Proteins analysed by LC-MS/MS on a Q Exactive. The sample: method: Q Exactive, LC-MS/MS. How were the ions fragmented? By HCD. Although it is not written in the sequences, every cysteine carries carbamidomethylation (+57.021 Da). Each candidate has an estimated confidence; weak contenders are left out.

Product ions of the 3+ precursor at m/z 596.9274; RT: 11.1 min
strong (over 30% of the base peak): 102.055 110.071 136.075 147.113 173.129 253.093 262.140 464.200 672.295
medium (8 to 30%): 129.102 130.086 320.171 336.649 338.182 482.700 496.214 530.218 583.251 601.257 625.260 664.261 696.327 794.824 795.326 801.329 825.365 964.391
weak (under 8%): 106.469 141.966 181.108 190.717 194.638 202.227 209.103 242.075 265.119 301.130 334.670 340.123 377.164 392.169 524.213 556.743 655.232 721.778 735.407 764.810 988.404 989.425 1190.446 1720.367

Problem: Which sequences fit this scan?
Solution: SLHDSGVEYEAHSDDK
Estimated confidence: 99%

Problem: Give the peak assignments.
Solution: 102.06 immonium E | 110.07 immonium H | 129.10 y1-H2O | 130.09 y1-NH3 | 136.08 immonium Y | 147.11 y1 | 173.13 a2 | 181.11 internal-AH-CO | 209.10 internal-AH | 253.09 internal-HD | 262.14 y2 | 301.13 y5²⁺ | 320.17 b3-H2O | 336.65 y6²⁺ | 338.18 b3 | 340.12 internal-HDS | 377.16 y3 | 392.17 y7-H2O²⁺ | 464.20 y4 | 482.70 y8²⁺ | 530.22 y14³⁺ | 583.25 y5-H2O | 601.26 y5 | 625.26 y11²⁺ | 672.30 y6 | 696.33 b7 | 794.82 y14²⁺ | 795.33 y14²⁺ iso1 | 801.33 y7 | 825.37 b8 | 964.39 y8